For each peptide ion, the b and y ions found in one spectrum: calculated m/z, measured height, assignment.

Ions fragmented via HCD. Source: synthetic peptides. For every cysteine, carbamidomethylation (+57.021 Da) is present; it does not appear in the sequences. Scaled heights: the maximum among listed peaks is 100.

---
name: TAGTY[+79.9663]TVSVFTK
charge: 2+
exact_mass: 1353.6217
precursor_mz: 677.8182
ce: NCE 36
mass: [147.1128,173.0921,230.1135,248.1605,331.1612,395.2289,494.2973,574.1909,581.3293,591.7758,680.3978,781.4454,1024.4751,1125.5228,1182.5442]
intensity: [47,63,20,72,2,100,31,1,92,6,38,62,49,9,20]
ion: ["y_1","b_2","b_3","y_2","b_4","y_3","y_4","b_5","y_5","y_10²⁺","y_6","y_7","y_8","y_9","y_10"]

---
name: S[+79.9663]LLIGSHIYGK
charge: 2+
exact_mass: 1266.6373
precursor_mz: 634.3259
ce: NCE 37
mass: [147.1128,204.1343,281.0897,352.6899,367.1976,381.2007,394.1738,437.7427,480.2816,494.2847,617.3406,704.3726,761.3940,874.4781,987.5622]
intensity: [28,31,31,2,57,5,48,12,42,6,25,18,100,84,19]
ion: ["y_1","y_2","b_2","y_6²⁺","y_3","y_7²⁺","b_3","y_8²⁺","y_4","y_9²⁺","y_5","y_6","y_7","y_8","y_9"]

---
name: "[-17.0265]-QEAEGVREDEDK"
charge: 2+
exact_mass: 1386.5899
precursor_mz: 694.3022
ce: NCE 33
mass: [147.1128,241.0819,262.1397,312.1190,391.1823,441.1616,474.2251,498.1831,506.2093,538.7463,574.2650,635.2519,753.3526,791.3530,882.3952,890.4214,947.4429,997.4221,1126.4647,1147.5226,1241.4917]
intensity: [96,17,100,32,35,11,38,17,26,17,35,9,14,22,17,10,36,84,66,8,57]
ion: ["y_1","b_2","y_2","b_3","y_3","b_4","y_8²⁺","b_5","y_4","y_9²⁺","y_10²⁺","y_5","b_7","y_6","b_8","y_7","y_8","b_9","b_10","y_10","b_11"]

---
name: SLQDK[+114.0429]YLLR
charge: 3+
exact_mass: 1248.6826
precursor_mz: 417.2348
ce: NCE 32
mass: [175.1190,201.1234,282.6788,288.2030,329.1819,401.2871,403.7478,444.2089,461.2613,564.3504,686.3468,806.4883,921.5153]
intensity: [54,24,1,73,3,100,5,3,2,88,1,6,7]
ion: ["y_1","b_2","y_4²⁺","y_2","b_3","y_3","y_5²⁺","b_4","y_6²⁺","y_4","b_5","y_5","y_6"]

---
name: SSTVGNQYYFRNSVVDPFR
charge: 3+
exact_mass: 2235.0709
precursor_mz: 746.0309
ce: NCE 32
mass: [175.0713,175.1190,276.1190,419.2401,534.2671,545.2936,618.8278,633.3355,700.3595,732.4039,781.8912,819.4359,845.9205,902.9419,931.4526,933.4789,980.9869,1031.5107]
intensity: [3,10,4,100,2,2,3,5,7,2,10,2,6,10,51,2,13,6]
ion: ["b_2","y_1","b_3","y_3","y_4","y_9²⁺","y_10²⁺","y_5","y_11²⁺","y_6","y_12²⁺","y_7","y_13²⁺","y_14²⁺","y_15²⁺","y_8","y_16²⁺","y_17²⁺"]

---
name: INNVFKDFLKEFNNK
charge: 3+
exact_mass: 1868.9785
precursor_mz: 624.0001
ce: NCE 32
mass: [147.1128,228.1343,261.1557,375.1987,520.2822,522.2671,577.7957,641.8431,651.3097,715.3774,748.4008,764.9116,779.4046,805.4223,821.9330,878.9545,892.4887,1039.5571,1154.5841,1282.6790]
intensity: [16,100,60,14,5,6,5,9,18,26,11,12,16,15,36,46,6,6,15,5]
ion: ["y_1","b_2","y_2","y_3","y_8²⁺","y_4","y_9²⁺","y_10²⁺","y_5","y_11²⁺","b_12²⁺","y_12²⁺","y_6","b_13²⁺","y_13²⁺","y_14²⁺","y_7","y_8","y_9","y_10"]

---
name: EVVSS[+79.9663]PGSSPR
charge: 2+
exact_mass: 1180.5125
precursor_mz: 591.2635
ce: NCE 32
mass: [175.1190,229.1183,272.1717,300.6586,328.1867,359.2037,427.6738,446.2358,477.2080,503.2572,600.3100,767.3083,854.3404,953.4088]
intensity: [7,58,12,11,9,25,2,9,5,13,100,10,30,24]
ion: ["y_1","b_2","y_2","y_6²⁺","b_3","y_3","y_8²⁺","y_4","y_9²⁺","y_5","y_6","y_7","y_8","y_9"]

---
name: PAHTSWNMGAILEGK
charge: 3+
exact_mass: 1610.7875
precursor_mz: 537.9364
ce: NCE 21
mass: [204.1343,280.1761,306.1561,315.6947,333.1768,340.6612,344.2054,397.6826,407.2037,409.7257,446.2609,463.2029,466.7471,491.7136,494.2358,527.2322,559.3450,559.7868,583.7742,630.3821,640.3162,680.3151,687.4036,704.8375,794.3580,818.4440,925.3985,932.4870,982.4200,1053.4570]
intensity: [9,9,2,2,8,5,4,54,2,12,33,22,4,17,4,18,38,3,8,23,2,8,100,2,38,21,4,7,2,7]
ion: ["y_2","y_5²⁺","b_3","y_6²⁺","y_3","b_6²⁺","y_7²⁺","b_7²⁺","b_4","y_8²⁺","y_4","b_8²⁺","y_9²⁺","b_9²⁺","b_5","b_10²⁺","y_5","y_10²⁺","b_11²⁺","y_6","b_12²⁺","b_6","y_7","b_13²⁺","b_7","y_8","b_8","y_9","b_9","b_10"]